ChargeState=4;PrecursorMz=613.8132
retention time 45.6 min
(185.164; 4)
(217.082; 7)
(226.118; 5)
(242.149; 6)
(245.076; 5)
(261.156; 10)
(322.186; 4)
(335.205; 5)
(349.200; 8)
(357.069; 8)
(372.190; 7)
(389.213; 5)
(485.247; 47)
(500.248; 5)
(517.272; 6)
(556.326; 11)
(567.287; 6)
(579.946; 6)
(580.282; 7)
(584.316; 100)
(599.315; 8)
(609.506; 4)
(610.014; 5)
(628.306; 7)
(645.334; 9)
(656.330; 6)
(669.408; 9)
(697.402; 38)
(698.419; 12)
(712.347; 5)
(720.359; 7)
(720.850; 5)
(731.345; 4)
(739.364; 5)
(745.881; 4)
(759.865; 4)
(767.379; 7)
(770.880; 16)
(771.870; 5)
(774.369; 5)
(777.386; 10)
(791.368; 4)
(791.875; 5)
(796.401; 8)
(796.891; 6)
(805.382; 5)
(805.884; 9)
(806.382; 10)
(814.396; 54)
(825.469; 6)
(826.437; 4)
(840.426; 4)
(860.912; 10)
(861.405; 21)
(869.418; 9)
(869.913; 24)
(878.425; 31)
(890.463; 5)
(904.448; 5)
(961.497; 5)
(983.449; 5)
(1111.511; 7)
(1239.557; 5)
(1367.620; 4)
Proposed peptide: QRAEVLQSTQRFFSEQQQNK, confident, 99%
Intensity explained: 70% | Backbone bonds with an ion: 13 of 19 | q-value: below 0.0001 | Residues whose order the peaks leave open: Q1-E4, R11-F13, N19-K20
Matched peaks:
217.08 int(SE)
242.15 int(LQ)
261.16 y2
349.20 b6(2+)
372.19 y3-17
389.21 y3
485.25 b4
500.25 y4-17
517.27 y4
567.29 b5-17
584.32 b5
628.31 y5-17
645.33 y5
656.33 y10(2+)
669.41 a6
697.40 b6
720.36 y11(2+)
770.88 y12(2+)
774.37 y6
805.38 y13-18(2+)
805.88 y13-17(2+)
806.38 y13-17(2+) isotope
814.40 y13(2+)
825.47 b7
861.41 y7
869.42 y14-18(2+)
869.91 y14-17(2+)
878.43 y14(2+)
904.45 b15(2+)

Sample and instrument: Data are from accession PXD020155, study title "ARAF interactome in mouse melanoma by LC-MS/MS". Taxon: Mus musculus. Experimental condition: strain: NRAS-mutated mouse melanoma cells; material: cultured melanoma cells; medium: HAM F-12 with 10% fetal bovine serum; extract: anti-ARAF immunoprecipitation, on-bead tryptic digest. Proteins were proteolysed with trypsin. Instrument: Q Exactive HF-X (fragmentation by HCD).